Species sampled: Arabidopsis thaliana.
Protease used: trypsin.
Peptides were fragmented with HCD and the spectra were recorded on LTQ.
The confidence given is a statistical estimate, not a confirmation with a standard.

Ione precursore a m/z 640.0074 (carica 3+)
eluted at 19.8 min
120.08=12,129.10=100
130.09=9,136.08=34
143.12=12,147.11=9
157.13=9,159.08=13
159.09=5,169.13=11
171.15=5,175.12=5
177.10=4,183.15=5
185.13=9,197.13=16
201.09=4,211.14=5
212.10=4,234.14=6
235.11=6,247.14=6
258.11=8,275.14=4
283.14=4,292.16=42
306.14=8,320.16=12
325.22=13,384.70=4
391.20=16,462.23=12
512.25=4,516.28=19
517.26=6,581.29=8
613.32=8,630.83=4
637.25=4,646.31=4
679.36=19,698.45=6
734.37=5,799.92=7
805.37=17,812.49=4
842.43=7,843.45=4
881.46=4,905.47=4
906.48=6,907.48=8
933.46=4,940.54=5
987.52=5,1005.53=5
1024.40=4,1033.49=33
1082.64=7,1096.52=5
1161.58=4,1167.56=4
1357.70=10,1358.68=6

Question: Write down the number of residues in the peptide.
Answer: 18 residues long.

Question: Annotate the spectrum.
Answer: 147.11 -> y1+ +K | 234.14 -> y2+ +S | 516.28 -> y5+ +PNA | 1033.49 -> y10+ | 517.26 -> y10++ | 1161.58 -> y11+ +K | 581.29 -> y11++ | 630.83 -> y12++ +V | 1357.70 -> y13+ +P | 679.36 -> y13++ | 799.92 -> y16++ +AAV | 881.46 -> y17++ +Y | 320.16 -> b2+ +(+57.02)-VY | 391.20 -> b3+ +A | 462.23 -> b4+ +A | 130.09 -> y1-NH3+ | 646.31 -> y6-NH3+ | 129.10 -> a1+ | 292.16 -> a2+ | 159.08 -> internal-AS | 169.13 -> internal-VP-CO | 197.13 -> internal-VP | 212.10 -> internal-PN | 235.11 -> internal-YA | 283.14 -> internal-PNA | 306.14 -> internal-YAA | 325.22 -> internal-PVK | 120.08 -> imm(F) | 136.08 -> imm(Y)

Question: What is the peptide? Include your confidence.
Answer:
#1 (+57.02)-VYAAVPVKPSDAFPNASK (prob. 0.85)

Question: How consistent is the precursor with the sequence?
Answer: The deviation from the calculated m/z of 640.0071 is +0.4 ppm.